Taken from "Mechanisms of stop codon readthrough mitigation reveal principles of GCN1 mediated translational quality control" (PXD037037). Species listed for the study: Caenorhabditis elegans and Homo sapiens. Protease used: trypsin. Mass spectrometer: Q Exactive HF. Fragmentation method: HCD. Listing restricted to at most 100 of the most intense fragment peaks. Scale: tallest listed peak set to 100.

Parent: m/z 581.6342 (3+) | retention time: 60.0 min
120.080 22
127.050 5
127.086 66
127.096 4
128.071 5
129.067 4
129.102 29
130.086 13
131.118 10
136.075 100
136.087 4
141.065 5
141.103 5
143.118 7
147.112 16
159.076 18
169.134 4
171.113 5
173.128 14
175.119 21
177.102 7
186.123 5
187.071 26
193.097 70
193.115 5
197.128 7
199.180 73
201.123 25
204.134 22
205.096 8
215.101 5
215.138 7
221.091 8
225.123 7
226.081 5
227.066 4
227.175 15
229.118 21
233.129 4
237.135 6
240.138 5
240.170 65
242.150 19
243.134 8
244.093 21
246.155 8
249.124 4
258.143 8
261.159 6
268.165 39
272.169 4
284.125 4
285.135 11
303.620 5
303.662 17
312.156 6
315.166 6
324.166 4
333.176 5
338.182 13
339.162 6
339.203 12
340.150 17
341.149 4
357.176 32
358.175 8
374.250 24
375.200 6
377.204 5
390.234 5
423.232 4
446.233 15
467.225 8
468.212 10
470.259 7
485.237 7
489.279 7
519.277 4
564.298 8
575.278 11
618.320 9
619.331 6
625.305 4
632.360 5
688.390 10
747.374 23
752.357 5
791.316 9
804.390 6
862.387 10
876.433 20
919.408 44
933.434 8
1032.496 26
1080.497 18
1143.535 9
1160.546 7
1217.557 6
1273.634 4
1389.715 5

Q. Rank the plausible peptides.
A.
#1 LLQDLQLGDEEDARK	very high

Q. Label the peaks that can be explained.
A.
147.112	y1
374.250	y3
489.279	y4
618.320	y5
862.387	y7
919.408	y8
1032.496	y9
1160.546	y10
1273.634	y11
227.175	b2
470.259	b4
129.102	y1-H2O
130.086	y1-NH3
1143.535	y10-NH3
199.180	a2
357.176	int(LQD)
485.237	int(QDLQ)
Looks chimeric with: DAVEDLESVGK (2+, m/z 581.29): b2 187.071, y2 204.134, y4 390.234, y5 519.277, y6 632.360, y8 876.433